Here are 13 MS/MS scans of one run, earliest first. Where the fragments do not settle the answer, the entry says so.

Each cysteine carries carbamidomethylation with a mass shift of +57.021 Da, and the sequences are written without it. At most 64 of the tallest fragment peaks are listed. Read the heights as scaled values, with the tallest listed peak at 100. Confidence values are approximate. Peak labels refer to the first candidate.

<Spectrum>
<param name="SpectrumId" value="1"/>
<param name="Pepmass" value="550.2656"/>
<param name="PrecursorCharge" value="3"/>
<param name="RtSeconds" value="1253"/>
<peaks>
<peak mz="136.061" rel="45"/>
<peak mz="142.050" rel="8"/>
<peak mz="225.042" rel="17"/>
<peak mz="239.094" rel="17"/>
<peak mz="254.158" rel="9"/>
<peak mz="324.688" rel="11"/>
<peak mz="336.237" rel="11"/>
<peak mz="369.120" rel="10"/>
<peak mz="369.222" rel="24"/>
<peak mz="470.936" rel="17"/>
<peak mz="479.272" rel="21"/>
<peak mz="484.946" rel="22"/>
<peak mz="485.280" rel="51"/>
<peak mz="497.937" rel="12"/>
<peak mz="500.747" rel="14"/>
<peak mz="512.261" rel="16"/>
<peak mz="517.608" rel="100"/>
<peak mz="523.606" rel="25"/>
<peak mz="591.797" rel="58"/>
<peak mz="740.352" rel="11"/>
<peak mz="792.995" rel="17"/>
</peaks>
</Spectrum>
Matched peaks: 254.158 = b(2), 369.222 = y(3), 517.608 = precursor-98^3, 591.797 = b(10)-98^2
Peptide: RPPRAS[Phospho]PTRT[Phospho]PPR (prob. 40%); alternatively RPPRASPT[Phospho]RT[Phospho]PPR (prob. 15%)
Same sequence; the site is what is uncertain.

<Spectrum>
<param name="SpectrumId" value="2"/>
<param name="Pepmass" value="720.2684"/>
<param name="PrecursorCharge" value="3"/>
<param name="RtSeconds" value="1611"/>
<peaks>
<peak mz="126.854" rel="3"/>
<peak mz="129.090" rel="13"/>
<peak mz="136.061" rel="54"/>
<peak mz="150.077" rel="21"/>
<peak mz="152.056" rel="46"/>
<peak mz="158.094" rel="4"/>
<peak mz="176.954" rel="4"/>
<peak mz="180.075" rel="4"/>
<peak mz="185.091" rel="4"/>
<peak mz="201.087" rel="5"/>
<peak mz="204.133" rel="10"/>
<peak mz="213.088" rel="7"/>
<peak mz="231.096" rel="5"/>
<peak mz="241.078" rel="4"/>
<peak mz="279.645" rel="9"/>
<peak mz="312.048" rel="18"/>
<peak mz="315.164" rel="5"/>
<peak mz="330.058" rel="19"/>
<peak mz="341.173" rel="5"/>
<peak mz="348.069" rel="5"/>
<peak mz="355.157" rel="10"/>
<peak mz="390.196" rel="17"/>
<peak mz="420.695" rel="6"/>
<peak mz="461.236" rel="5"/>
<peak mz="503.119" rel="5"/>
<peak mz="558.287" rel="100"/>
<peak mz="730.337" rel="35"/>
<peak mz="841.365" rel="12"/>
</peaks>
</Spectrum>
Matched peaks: 201.087 = int(AE), 204.133 = y(2), 213.088 = b(2)-18, 231.096 = b(2), 279.645 = y(6)^2, 315.164 = y(3)-18, 355.157 = int(PAGE), 390.196 = y(4), 420.695 = y(9)-18^2, 461.236 = y(5), 558.287 = y(6), 730.337 = y(8), 841.365 = y(9)-17
Peptide: ETEEQDSDS[Phospho]AEQGDPAGEGK (prob. 45%); alternatively ETEEQDS[Phospho]DSAEQGDPAGEGK (prob. 40%); alternatively ET[Phospho]EEQDSDSAEQGDPAGEGK (prob. 5%)
Same sequence; the site is what is uncertain.
Taxon: Homo sapiens

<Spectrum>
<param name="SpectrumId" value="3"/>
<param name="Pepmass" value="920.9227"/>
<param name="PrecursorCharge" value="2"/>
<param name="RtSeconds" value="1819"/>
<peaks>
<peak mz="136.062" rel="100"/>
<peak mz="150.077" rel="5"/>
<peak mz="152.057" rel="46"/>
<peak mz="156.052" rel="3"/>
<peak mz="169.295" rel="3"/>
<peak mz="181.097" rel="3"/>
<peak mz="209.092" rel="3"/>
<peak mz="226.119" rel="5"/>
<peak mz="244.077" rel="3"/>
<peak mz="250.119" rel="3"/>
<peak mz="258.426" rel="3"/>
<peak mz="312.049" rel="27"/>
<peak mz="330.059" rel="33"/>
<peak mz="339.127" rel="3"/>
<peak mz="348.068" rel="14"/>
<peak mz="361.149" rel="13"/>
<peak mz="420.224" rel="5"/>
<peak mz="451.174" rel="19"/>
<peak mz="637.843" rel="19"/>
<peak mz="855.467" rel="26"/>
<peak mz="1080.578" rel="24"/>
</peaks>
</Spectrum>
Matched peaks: 209.092 = b(2)-17, 226.119 = b(2), 420.224 = int(PPPQ), 637.843 = y(11)^2, 855.467 = y(7), 1080.578 = y(9)
Peptide: QPCT[Phospho]PPPQPQQQQVK (prob. 90%)
Theoretical neutral mass: 1839.8339 Da | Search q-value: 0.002 | Taxon: Homo sapiens

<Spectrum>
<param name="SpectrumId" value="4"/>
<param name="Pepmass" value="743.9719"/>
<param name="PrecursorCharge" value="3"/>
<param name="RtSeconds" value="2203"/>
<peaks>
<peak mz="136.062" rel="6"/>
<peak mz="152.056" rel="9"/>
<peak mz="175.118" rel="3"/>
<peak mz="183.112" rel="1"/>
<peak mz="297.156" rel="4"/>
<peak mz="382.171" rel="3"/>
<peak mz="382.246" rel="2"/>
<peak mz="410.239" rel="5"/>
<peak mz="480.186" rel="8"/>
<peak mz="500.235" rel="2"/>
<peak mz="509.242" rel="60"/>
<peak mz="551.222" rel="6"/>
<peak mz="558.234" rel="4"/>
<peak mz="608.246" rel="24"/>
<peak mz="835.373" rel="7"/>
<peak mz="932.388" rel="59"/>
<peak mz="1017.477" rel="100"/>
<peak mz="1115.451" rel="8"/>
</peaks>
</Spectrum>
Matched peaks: 175.118 = y(1), 558.234 = b(9)^2, 1115.451 = b(9)
Peptide: KDLY[Phospho]EAIDSEGHSY[Phospho]MRR (prob. 15%); alternatively KDLY[Phospho]EAIDSEGHS[Phospho]YMRR (prob. 15%); alternatively KDLYEAIDS[Phospho]EGHSY[Phospho]MRR (prob. 10%); alternatively KDLYEAIDS[Phospho]EGHS[Phospho]YMRR (prob. 10%)
Same sequence; the site is what is uncertain.

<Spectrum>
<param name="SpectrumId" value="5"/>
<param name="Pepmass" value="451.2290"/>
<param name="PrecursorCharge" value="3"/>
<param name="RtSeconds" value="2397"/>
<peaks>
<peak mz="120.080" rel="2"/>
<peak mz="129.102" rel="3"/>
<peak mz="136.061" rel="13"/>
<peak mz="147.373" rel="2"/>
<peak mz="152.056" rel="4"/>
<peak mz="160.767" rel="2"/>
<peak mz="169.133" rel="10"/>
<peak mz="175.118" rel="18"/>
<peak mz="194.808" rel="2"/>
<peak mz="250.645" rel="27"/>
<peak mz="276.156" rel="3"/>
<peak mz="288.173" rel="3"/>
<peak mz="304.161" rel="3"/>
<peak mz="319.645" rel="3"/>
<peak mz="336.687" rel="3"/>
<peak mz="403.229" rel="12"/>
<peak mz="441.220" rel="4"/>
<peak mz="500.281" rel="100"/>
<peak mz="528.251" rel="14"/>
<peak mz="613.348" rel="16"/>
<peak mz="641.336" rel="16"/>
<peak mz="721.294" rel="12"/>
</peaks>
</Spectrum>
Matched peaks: 175.118 = y(1), 250.645 = y(4)^2, 304.161 = y(2), 403.229 = y(3), 441.220 = b(4)-98, 500.281 = y(4), 528.251 = b(5)-98, 641.336 = b(6)-98, 721.294 = b(6)-18
Peptide: NRTS[Phospho]SIIPVER (prob. 45%); alternatively NRTSS[Phospho]IIPVER (prob. 35%); alternatively NRT[Phospho]SSIIPVER (prob. 20%)
Same sequence; the site is what is uncertain.
Taxon: Homo sapiens

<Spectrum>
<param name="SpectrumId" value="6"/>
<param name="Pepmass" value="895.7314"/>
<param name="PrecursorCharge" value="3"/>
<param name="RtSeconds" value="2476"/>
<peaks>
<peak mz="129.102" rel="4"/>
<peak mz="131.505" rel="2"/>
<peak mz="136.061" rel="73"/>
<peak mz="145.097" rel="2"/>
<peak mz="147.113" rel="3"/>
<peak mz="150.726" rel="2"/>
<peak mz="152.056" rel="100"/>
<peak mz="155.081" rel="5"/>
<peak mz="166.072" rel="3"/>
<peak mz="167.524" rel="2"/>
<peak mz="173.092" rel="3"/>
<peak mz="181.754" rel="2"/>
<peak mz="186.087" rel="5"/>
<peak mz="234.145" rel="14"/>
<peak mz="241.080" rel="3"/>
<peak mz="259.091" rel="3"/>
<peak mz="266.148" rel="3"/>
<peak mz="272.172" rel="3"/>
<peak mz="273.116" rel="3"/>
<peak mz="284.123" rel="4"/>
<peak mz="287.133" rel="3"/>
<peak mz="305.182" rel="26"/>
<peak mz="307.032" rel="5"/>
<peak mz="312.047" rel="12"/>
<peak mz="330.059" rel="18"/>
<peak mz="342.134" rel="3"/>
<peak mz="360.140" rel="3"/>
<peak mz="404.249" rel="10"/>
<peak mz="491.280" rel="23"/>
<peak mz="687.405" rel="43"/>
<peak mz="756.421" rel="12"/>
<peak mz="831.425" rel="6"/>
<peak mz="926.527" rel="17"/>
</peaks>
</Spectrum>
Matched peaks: 129.102 = y(1)-18, 145.097 = a(2), 147.113 = y(1), 155.081 = b(2)-18, 173.092 = b(2), 234.145 = y(2), 284.123 = b(3)-18, 287.133 = int(TGQ), 305.182 = y(3), 360.140 = int(TEE), 404.249 = y(4), 491.280 = y(5), 687.405 = y(7), 756.421 = y(8)-98, 926.527 = y(10)-98
Peptide: ATEETGQAQSGQANCQGLS[Phospho]PVSVASK (prob. 90%)
Theoretical neutral mass: 2684.1749 Da | Taxon: Homo sapiens

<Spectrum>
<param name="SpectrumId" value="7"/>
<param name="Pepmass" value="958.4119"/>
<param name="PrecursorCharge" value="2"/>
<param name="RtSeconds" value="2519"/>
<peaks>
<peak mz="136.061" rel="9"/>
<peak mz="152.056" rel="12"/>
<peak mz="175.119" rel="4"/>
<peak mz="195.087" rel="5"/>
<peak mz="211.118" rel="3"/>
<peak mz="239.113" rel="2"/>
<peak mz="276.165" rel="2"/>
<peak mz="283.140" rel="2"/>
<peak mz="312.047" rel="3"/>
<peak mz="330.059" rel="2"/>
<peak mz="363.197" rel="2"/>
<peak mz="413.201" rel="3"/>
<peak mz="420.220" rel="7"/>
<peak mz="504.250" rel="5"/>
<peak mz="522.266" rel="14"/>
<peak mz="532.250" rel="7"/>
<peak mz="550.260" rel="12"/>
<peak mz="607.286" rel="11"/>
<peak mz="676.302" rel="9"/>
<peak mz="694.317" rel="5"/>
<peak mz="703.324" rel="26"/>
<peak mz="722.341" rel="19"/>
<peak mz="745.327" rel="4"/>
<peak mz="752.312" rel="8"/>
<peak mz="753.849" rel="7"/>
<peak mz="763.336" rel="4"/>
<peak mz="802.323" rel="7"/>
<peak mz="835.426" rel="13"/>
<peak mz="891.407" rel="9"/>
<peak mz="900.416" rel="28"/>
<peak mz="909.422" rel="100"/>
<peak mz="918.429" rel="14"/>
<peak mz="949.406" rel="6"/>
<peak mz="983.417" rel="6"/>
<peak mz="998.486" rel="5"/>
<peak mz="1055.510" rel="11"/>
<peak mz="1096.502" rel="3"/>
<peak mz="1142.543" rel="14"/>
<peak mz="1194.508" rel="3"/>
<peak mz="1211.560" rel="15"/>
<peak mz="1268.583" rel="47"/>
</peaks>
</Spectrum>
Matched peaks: 175.119 = y(1), 195.087 = int(HG), 211.118 = int(TH-28), 239.113 = int(TH), 276.165 = y(2), 363.197 = y(3), 413.201 = b(4), 420.220 = y(4), 522.266 = a(5), 532.250 = b(5)-18, 550.260 = b(5), 607.286 = b(6), 676.302 = b(7)-98, 703.324 = y(14)-98^2, 722.341 = y(7), 752.312 = y(14)^2, 753.849 = y(15)-98^2, 763.336 = b(8)-98, 835.426 = y(8), 909.422 = precursor-98^2, 949.406 = precursor-18^2, 983.417 = b(10)-98, 998.486 = y(9), 1055.510 = y(10), 1096.502 = b(11)-98, 1142.543 = y(11), 1211.560 = y(12)-98, 1268.583 = y(13)-98
Peptide: [Gln->pyro-Glu]-QSLTHGS[Phospho]SGYINSTGSTR (prob. 85%); alternatively [Gln->pyro-Glu]-QSLTHGSS[Phospho]GYINSTGSTR (prob. 10%)
Same sequence; the site is what is uncertain.
Theoretical neutral mass: 1914.8109 Da | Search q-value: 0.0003 | Taxon: Homo sapiens

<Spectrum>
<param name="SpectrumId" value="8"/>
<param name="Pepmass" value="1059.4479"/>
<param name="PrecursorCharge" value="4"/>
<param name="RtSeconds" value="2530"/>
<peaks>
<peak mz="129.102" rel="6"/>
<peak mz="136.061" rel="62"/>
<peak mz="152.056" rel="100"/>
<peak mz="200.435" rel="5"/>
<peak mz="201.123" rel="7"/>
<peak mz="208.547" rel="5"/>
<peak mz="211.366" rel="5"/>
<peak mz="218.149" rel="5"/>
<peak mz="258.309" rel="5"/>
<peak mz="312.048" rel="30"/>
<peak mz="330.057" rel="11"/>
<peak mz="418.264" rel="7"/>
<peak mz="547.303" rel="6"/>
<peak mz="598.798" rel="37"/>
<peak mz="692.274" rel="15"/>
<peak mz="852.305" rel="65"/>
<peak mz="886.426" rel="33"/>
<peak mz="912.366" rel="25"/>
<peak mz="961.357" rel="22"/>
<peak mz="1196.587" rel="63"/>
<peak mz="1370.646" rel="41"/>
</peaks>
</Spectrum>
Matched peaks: 129.102 = y(1)-18, 201.123 = y(2)-17, 218.149 = y(2), 418.264 = y(4), 547.303 = y(5), 598.798 = y(11)^2, 692.274 = b(12)-98^2, 852.305 = b(8)-98, 886.426 = y(8), 912.366 = b(17)-98^2, 961.357 = b(17)^2, 1196.587 = y(11), 1370.646 = y(13)
Peptide: NTADHDES[Phospho]PPRT[Phospho]PTGNAPSSESDIDISSPNVSHDESIAK (prob. 35%); alternatively NT[Phospho]ADHDESPPRT[Phospho]PTGNAPSSESDIDISSPNVSHDESIAK (prob. 15%); alternatively NTADHDES[Phospho]PPRTPT[Phospho]GNAPSSESDIDISSPNVSHDESIAK (prob. 5%)
Same sequence; the site is what is uncertain.

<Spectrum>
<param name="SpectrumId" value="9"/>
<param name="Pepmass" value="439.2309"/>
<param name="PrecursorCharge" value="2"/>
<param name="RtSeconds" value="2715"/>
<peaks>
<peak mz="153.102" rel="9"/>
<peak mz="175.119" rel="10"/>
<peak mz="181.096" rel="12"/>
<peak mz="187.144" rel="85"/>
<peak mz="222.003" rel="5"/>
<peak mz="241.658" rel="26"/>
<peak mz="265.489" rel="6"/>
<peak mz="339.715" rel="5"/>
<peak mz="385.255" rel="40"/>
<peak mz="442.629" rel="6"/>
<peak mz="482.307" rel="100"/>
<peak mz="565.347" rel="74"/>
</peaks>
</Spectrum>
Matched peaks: 175.119 = y(1), 187.144 = a(2), 241.658 = y(4)^2, 339.715 = y(6)-98^2, 385.255 = y(3), 482.307 = y(4), 565.347 = y(5)-98
Peptide: TLT[Phospho]PPLR (prob. 90%)
Theoretical neutral mass: 876.4470 Da | Taxon: Homo sapiens

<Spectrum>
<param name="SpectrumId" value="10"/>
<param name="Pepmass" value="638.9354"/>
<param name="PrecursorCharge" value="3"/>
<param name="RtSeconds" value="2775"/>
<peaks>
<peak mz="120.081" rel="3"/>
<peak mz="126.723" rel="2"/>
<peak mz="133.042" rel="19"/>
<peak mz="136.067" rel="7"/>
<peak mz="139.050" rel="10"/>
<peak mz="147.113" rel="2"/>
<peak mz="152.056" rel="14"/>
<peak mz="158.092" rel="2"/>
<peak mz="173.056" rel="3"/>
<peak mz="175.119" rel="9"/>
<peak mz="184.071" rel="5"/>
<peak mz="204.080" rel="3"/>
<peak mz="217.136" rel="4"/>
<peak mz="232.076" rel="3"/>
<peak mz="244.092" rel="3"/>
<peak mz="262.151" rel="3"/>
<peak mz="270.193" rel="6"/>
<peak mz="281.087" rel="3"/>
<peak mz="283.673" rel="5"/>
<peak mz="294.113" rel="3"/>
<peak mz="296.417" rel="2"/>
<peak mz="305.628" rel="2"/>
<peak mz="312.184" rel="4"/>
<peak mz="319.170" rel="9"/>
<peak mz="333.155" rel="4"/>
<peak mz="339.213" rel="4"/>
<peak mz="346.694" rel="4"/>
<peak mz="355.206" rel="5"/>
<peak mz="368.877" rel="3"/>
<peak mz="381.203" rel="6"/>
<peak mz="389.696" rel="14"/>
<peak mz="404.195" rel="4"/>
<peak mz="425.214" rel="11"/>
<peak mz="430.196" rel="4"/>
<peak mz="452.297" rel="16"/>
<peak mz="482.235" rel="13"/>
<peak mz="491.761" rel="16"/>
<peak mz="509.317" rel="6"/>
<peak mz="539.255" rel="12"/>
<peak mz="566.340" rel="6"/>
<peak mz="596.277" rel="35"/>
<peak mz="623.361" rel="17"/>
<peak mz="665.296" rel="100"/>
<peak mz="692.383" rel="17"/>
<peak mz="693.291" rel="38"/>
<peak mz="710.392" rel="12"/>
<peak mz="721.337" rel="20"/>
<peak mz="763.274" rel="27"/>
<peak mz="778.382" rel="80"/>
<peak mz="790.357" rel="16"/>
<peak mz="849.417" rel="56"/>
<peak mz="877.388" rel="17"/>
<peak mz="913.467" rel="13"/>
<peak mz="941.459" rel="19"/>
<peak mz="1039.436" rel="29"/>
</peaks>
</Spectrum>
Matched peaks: 133.042 = imm. C(cam), 158.092 = y(1)-17, 175.119 = y(1), 204.080 = int(CA-28), 232.076 = int(CA), 262.151 = y(2), 270.193 = b(2), 281.087 = int(IS[Phospho]), 283.673 = b(6)-98^2, 312.184 = b(7)-98^2, 319.170 = y(3), 333.155 = y(7)-98^2, 339.213 = b(3)-98, 389.696 = y(8)-98^2, 425.214 = y(9)-98^2, 452.297 = b(4)-98, 482.235 = y(4), 509.317 = b(5)-98, 539.255 = y(5), 566.340 = b(6)-98, 596.277 = y(6), 623.361 = b(7)-98, 665.296 = y(7)-98, 710.392 = b(8)-98, 721.337 = b(7), 763.274 = y(7), 778.382 = y(8)-98, 790.357 = b(8)-18, 849.417 = y(9)-98, 941.459 = b(10)-98, 1039.436 = b(10)
Peptide: RIS[Phospho]IGGGSCAIS[Phospho]GGYGSR (prob. 99%)
Theoretical neutral mass: 1913.7856 Da | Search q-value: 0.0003

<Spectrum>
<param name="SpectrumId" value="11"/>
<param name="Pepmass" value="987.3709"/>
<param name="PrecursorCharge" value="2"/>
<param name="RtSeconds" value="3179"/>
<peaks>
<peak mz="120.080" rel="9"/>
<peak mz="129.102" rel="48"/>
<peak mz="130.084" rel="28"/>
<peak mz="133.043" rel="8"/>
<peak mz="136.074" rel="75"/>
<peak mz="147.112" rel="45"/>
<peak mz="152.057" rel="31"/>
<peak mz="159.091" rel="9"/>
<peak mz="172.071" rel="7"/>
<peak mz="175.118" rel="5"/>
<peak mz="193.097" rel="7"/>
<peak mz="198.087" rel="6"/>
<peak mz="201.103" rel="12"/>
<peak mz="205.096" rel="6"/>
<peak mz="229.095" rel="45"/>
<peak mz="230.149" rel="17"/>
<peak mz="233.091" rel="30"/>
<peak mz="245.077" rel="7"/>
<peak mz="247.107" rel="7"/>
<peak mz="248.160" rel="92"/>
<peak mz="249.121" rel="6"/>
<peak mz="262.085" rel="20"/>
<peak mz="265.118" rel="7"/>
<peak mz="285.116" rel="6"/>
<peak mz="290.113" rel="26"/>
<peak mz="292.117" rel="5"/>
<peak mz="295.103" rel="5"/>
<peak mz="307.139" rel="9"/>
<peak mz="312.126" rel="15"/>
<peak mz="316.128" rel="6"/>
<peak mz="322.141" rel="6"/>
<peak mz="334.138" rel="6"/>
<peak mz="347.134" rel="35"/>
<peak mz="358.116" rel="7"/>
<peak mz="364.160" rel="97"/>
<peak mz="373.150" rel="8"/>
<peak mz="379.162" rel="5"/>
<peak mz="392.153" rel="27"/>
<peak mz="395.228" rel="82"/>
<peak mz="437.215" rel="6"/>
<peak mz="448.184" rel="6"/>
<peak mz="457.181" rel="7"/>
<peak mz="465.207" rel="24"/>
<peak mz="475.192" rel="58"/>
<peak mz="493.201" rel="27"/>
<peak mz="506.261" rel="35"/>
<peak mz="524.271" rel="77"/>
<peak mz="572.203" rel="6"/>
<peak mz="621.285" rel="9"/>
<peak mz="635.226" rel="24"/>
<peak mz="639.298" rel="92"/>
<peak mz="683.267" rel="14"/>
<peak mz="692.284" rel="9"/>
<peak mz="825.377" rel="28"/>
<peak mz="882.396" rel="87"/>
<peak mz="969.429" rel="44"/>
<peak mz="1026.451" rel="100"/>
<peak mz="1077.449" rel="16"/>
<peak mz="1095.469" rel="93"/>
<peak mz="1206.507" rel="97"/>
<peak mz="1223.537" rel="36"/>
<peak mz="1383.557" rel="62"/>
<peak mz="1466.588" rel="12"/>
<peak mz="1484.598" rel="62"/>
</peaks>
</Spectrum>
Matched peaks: 120.080 = imm. F, 129.102 = y(1)-18, 133.043 = imm. C(cam), 136.074 = imm. Y, 147.112 = y(1), 159.091 = imm. W, 172.071 = b(3), 229.095 = b(4), 230.149 = y(2)-18, 245.077 = int(DE), 247.107 = int(YT-18), 248.160 = y(2), 249.121 = int(FT), 262.085 = int(TC), 265.118 = int(YT), 322.141 = int(GYT), 364.160 = a(5), 379.162 = int(GGYT), 392.153 = b(5), 395.228 = y(3), 465.207 = a(6), 475.192 = b(6)-18, 493.201 = b(6), 506.261 = y(4)-18, 524.271 = y(4), 621.285 = y(5)-18, 635.226 = b(7)-18, 639.298 = y(5), 692.284 = y(12)-98^2, 825.377 = y(6), 882.396 = y(7), 969.429 = y(8), 1026.451 = y(9), 1095.469 = y(10)-98, 1223.537 = y(11)-98, 1383.557 = y(12)-98, 1484.598 = y(13)-98
Peptide: GGGGYTCQS[Phospho]GSGWDEFTK (prob. 99%)
Theoretical neutral mass: 1972.7299 Da | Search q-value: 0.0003 | Taxon: Homo sapiens

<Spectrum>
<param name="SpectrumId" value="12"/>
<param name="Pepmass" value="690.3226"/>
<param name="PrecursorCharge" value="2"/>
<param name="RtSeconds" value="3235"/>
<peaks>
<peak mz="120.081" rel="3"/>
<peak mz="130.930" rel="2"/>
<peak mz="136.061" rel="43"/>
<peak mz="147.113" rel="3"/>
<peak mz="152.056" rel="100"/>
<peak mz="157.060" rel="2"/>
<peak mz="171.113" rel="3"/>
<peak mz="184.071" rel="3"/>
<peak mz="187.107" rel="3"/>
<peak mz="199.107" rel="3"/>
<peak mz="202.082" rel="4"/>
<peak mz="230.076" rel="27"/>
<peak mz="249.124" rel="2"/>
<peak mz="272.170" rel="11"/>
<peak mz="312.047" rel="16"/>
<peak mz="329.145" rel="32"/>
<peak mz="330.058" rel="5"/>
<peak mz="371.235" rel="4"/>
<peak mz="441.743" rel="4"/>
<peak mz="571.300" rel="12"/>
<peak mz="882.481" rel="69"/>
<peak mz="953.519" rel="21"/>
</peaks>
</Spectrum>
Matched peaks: 171.113 = int(VA), 199.107 = int(PT), 202.082 = a(2), 230.076 = b(2), 272.170 = y(2), 329.145 = b(3), 371.235 = y(3), 441.743 = y(8)-98^2, 571.300 = y(5)-98, 882.481 = y(8)-98, 953.519 = y(9)-98
Peptide: NDVAPTLMS[Phospho]VPR (prob. 95%)
Theoretical neutral mass: 1378.6316 Da | Taxon: Homo sapiens

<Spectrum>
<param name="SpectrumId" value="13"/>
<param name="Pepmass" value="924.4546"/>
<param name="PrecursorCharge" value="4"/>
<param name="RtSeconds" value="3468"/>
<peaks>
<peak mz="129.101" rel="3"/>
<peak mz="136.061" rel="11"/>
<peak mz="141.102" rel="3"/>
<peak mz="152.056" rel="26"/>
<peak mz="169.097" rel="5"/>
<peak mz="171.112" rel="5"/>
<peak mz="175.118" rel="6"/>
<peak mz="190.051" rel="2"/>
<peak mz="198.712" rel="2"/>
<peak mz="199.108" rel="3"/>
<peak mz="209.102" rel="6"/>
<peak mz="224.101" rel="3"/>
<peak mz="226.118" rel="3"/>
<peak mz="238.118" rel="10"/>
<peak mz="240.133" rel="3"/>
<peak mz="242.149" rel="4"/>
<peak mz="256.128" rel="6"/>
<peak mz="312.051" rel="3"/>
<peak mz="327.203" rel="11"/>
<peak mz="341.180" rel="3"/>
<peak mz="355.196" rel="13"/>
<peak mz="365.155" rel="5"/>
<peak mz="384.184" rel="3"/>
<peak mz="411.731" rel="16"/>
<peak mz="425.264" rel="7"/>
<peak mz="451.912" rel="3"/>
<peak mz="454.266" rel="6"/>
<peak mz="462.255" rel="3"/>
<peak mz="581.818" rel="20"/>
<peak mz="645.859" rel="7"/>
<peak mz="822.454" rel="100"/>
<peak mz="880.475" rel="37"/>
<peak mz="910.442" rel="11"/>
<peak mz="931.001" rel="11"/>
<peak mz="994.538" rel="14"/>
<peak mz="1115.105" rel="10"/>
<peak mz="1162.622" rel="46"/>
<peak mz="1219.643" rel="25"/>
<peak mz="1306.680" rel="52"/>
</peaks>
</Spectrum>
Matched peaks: 141.102 = int(PA-28), 169.097 = int(PA), 171.112 = int(LG), 175.118 = y(1), 199.108 = int(TP), 209.102 = b(2), 226.118 = int(GPA), 238.118 = int(PAS-18), 240.133 = int(PAA), 242.149 = int(LQ), 256.128 = int(PAS), 341.180 = int(VSGP), 355.196 = int(PTGV), 365.155 = b(4)-98, 411.731 = y(7)^2, 425.264 = y(3), 454.266 = int(PTGVV), 462.255 = y(8)^2, 581.818 = y(11)^2, 822.454 = y(7), 880.475 = y(18)^2, 931.001 = y(19)^2, 994.538 = y(9), 1115.105 = y(23)^2, 1162.622 = y(11), 1219.643 = y(12), 1306.680 = y(13)
Peptide: AHSS[Phospho]PASLQLGAVS[Phospho]PGTLTPTGVVSGPAATPTAQHLR (prob. 50%); alternatively AHS[Phospho]SPASLQLGAVS[Phospho]PGTLTPTGVVSGPAATPTAQHLR (prob. 15%); alternatively AHSSPAS[Phospho]LQLGAVS[Phospho]PGTLTPTGVVSGPAATPTAQHLR (prob. 10%); alternatively AHSS[Phospho]PAS[Phospho]LQLGAVSPGTLTPTGVVSGPAATPTAQHLR (prob. 5%)
Same sequence; the site is what is uncertain.

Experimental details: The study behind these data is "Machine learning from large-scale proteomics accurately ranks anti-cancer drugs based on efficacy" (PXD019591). Species: Homo sapiens. Proteomic and phosphoproteomic profiling of a panel of AML, esophageal and hepatocellular carcinoma cell lines, each grown in three independent cultures, to train a machine learning model that ranks anti-cancer drugs by efficacy. Runs are basal profiles without drug treatment. The sample: material: cancer cell line. Enzyme: trypsin. Instrument used: Q Exactive Plus.